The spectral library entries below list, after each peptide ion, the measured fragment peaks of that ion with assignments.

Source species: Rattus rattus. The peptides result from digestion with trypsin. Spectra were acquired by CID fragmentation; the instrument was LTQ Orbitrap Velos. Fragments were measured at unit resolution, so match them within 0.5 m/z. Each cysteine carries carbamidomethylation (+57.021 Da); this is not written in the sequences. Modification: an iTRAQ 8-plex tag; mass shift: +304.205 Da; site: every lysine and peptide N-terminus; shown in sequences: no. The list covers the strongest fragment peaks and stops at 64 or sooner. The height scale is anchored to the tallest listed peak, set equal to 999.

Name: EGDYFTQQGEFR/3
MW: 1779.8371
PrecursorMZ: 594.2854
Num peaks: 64
230.17 58
305.35 31 y2-NH3
309.87 31
322.35 361 y2
323.33 67
358.33 39
374.02 59
383.01 58 y6^2
394.33 39
424.60 114
433.45 254 y7^2
434.38 168
435.50 30
451.35 125 y3
458.99 118 b5^2
486.49 45
489.47 37
491.35 50
495.50 39
498.03 137 y8-H2O^2
500.41 320 b6-H2O^2
507.04 147 y8^2
508.35 999 y4
509.40 651
510.37 35
550.50 30
564.46 313 b7-H2O^2
565.36 35
566.37 30
605.71 44
606.40 410 b3
607.38 82 b3 iso1
618.37 34 y5-H2O
619.53 125
620.45 57
628.53 226 b8-H2O^2
636.41 743 y5
637.51 574
638.41 57
657.07 50 b9-H2O^2
666.04 242 b9^2
712.73 53
713.52 41
721.56 130 b10-H2O^2
730.59 188 b10^2
747.43 86 y6-NH3
764.48 283 y6
765.48 117 y6 iso1
768.56 39
769.48 649 b4
770.42 186 b4 iso1
803.87 32 b11^2
804.59 44
848.46 44 y7-NH3
865.49 238 y7
866.50 89 y7 iso1
916.53 509 b5
917.52 182 b5 iso1
994.59 32 y8-H2O
999.54 35 b6-H2O
1012.56 33 y8
1017.55 123 b6
1018.54 55 b6 iso1
1145.57 62 b7
How sure: 0.99